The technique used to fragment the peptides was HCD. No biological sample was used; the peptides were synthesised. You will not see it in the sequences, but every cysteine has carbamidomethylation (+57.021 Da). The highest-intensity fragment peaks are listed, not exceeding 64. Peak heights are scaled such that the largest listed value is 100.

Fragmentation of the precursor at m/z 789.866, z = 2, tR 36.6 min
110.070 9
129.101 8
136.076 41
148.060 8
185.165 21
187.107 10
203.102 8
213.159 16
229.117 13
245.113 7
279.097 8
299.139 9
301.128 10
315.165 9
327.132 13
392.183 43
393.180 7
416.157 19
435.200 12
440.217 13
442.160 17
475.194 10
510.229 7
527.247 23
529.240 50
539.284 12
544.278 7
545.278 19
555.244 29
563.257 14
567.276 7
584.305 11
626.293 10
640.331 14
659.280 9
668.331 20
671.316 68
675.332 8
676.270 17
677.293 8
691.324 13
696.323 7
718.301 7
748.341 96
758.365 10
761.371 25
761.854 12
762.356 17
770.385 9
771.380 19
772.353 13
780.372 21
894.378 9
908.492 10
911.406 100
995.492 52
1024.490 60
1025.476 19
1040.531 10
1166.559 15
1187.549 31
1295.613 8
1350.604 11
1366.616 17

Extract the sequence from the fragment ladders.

The precursor ion (m/z 789.866, charge 2+) has a neutral mass of 1577.717 Da.

y ions in order from the C-terminus, measured from water plus a proton (19.018):
y1 148.060: +129.042 = E
y2 279.097: +131.037 = M
y3 435.200: +156.103 = R
y4 563.257: +128.057 = Q
y5 691.324: +128.067 = Q
y6 748.341: +57.017 = G
y7 911.406: +163.065 = Y
y8 1024.490: +113.084 = L/I
y9 1187.549: +163.059 = Y
y10 1350.604: +163.055 = Y
Intact peptide (MH+) less the final y ion: 228.12 = a gap (could be D + L/I, or E + V, in either order)

From a start of one proton (1.007), the b ions read from the N-terminal end:
b2 229.117: +228.110 = a gap (could be D + L/I, or E + V, or M + P, in either order)
b3 392.183: +163.066 = Y
b4 555.244: +163.061 = Y
b5 668.331: +113.087 = L/I

Sequence with mass gaps: <228.110>YYLYGQQRME. Any L could be I.

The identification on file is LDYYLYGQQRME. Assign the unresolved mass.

LD accounts for the 228.110 gap (calc. 228.111).
The whole peptide comes to 1577.718 Da, against 1577.717 measured.

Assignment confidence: 99%
Ion assignments:
y(1): 148.060
y(2): 279.097
y(3): 435.200
y(4): 563.257
y(5): 691.324
y(6): 748.341
y(7): 911.406
y(8): 1024.490
y(9): 1187.549
y(10): 1350.604
b(2): 229.117
b(3): 392.183
b(4): 555.244
b(5): 668.331
y(7)-17: 894.378
a(4): 527.247
a(5): 640.331
int. YY-28: 299.139
int. YY: 327.132
int. YYL: 440.217
int. DYY: 442.160
immonium Y: 136.076